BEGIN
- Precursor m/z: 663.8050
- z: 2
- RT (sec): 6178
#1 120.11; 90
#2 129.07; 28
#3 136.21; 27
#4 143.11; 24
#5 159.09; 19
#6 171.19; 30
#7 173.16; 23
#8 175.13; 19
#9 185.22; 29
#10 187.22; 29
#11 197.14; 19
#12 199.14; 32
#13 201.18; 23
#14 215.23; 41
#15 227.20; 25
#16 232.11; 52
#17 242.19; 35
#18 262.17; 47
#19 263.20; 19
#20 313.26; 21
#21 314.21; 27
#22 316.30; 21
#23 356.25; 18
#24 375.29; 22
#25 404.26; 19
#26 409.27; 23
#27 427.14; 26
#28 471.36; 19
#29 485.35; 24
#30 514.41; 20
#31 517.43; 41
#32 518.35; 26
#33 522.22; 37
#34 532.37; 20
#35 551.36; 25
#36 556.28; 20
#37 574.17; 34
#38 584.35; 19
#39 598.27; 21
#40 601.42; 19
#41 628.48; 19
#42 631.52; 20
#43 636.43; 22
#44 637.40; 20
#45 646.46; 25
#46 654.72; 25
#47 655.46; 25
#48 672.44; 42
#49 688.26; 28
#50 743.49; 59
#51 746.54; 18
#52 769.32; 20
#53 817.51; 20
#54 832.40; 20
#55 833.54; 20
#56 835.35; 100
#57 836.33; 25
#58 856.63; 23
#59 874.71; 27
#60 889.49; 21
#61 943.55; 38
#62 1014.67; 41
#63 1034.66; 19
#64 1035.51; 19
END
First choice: (+26)-DGDIM(ox)NFLFNV
Certainty: good
PTMs: an acetaldehyde adduct on the N-terminus and oxidation on M5; Backbone bonds with an ion: 7 of 10; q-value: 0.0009; Order taken from the database: D1-G2, L8-F9, N10-V11
Peaks accounted for: {"b7": 835.35, "imm F": 120.11, "y2": 232.11, "b5": 574.17, "b2": 199.14, "a2": 171.19, "b6": 688.26, "b3": 314.21, "b4": 427.14, "prec-H2O^2": 654.72, "b7 M+1": 836.33, "b5-H2O": 556.28}

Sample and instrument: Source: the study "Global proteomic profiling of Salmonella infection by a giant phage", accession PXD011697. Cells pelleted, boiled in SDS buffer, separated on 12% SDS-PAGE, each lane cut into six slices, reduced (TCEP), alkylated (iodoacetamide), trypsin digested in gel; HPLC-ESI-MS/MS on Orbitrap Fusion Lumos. Experimental condition: organism: Salmonella enterica serovar Typhimurium; material: cells; medium: M9CA medium with glucose. Digestion was done with trypsin. Instrument = Orbitrap Fusion Lumos. Low-resolution MS/MS; allow 0.5 m/z on fragment masses.